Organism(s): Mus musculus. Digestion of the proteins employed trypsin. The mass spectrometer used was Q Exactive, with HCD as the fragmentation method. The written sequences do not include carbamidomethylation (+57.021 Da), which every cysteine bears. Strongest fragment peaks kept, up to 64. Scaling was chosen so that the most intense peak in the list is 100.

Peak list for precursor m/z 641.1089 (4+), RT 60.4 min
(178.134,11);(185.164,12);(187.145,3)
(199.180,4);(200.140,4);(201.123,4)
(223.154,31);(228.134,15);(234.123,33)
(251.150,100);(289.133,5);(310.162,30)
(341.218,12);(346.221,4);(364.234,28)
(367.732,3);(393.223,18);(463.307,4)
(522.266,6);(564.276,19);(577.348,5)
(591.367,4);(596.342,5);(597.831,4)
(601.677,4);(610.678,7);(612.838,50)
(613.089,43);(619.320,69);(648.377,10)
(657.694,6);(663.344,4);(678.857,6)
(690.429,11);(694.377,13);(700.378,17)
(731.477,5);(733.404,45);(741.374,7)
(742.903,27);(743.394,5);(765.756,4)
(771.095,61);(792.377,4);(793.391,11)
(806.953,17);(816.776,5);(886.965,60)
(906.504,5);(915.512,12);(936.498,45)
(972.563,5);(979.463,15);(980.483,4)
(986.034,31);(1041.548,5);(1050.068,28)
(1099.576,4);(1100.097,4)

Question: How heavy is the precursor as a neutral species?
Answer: Taking the proton mass 1.00728 off the m/z and then multiplying by 4 gives 2560.406 Da.

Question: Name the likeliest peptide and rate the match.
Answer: {"LHIVQVVCKKYRGFTIPEAFR": "99%"}

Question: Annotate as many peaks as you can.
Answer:
m/z 200.140: int. VQ-CO
m/z 223.154: a2
m/z 228.134: int. VQ
m/z 251.150: b2
m/z 289.133: int. CK
m/z 310.162: y5²⁺
m/z 341.218: int. IVQ
m/z 346.221: b3-H2O
m/z 364.234: b3
m/z 393.223: y3
m/z 463.307: b4
m/z 522.266: y4
m/z 591.367: b5
m/z 610.678: b15³⁺
m/z 612.838: y20⁴⁺
m/z 613.089: y20⁴⁺ iso1
m/z 619.320: y5
m/z 648.377: b16³⁺
m/z 657.694: y16³⁺
m/z 678.857: y11²⁺
m/z 690.429: b6
m/z 700.378: y17³⁺
m/z 733.404: y18³⁺
m/z 742.903: y12²⁺
m/z 771.095: y19³⁺
m/z 806.953: y13²⁺
m/z 816.776: y20³⁺
m/z 886.965: y14²⁺
m/z 906.504: b15-H2O²⁺
m/z 915.512: b15²⁺
m/z 936.498: y15²⁺
m/z 986.034: y16²⁺
m/z 1041.548: y17-NH3²⁺
m/z 1050.068: y17²⁺